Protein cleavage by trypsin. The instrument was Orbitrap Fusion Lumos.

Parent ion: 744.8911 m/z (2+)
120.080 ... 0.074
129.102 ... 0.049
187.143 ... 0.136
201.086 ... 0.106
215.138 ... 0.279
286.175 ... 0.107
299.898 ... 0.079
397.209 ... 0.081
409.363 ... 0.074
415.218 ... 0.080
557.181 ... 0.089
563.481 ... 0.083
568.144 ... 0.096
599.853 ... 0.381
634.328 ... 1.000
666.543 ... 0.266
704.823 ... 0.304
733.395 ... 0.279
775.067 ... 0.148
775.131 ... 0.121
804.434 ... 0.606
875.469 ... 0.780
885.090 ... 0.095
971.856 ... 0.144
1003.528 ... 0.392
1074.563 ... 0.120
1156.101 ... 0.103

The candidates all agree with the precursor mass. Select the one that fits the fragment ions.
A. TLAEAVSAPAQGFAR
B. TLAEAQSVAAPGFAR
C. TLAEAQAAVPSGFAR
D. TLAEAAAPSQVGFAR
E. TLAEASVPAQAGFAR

Select C (TLAEAQAAVPSGFAR).

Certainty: 0.99
Peak identities:
634.328 → y6+
733.395 → y7+
804.434 → y8+
875.469 → y9+
1003.528 → y10+
1074.563 → y11+
215.138 → b2+
286.175 → b3+
415.218 → b4+
397.209 → b4-H2O+
187.143 → a2+
201.086 → internal AE
120.080 → immonium F